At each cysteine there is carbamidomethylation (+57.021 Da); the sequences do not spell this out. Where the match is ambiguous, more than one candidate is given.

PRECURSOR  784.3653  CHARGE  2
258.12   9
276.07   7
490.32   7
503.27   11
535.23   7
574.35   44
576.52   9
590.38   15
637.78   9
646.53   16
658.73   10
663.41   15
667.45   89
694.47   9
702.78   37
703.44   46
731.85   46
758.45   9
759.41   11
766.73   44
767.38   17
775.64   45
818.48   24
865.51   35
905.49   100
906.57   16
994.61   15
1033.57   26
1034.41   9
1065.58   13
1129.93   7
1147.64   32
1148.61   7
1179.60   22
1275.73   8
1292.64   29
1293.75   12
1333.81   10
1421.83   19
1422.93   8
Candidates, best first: {"YAGENKSDEANIEK": "99%"}
Mods: none; Elemental formula: C65H102N18O27; Monoisotopic mass: 1566.7162 Da; Intensity explained: 77%; Backbone bonds with an ion: 12 of 13; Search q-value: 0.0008; Source protein: dITP/XTP pyrophosphatase (SAV1152, P64309); Location: 87-100; Observed mass: 1566.716 Da
Fragment assignments:
276.07: y2
503.27: y4
535.23: b5
574.35: y5
590.38: b11^2+
663.41: b6
667.45: y12^2+
702.78: y13^2+
703.44: y6
775.64: p-H2O^2+
818.48: y7
865.51: b8
905.49: y8
906.57: y8 isotope
994.61: b9
1033.57: y9
1034.41: y9 isotope
1065.58: b10
1147.64: y10
1148.61: y10 isotope
1179.60: b11
1292.64: b12
1293.75: b12 isotope
1333.81: y12
1421.83: b13
1422.93: b13 isotope

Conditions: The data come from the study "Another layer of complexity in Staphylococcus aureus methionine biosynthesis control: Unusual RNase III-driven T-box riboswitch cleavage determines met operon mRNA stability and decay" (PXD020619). Species of origin: Staphylococcus aureus subsp. aureus str. Newman. Experimental condition: strain: Newman; material: cells; medium: chemically defined medium without methionine; treatment: methionine addition after methionine deprivation; dose: 10 mM methionine. Proteolytic enzyme: trypsin. Fragments were measured at unit resolution, so match them within 0.5 m/z.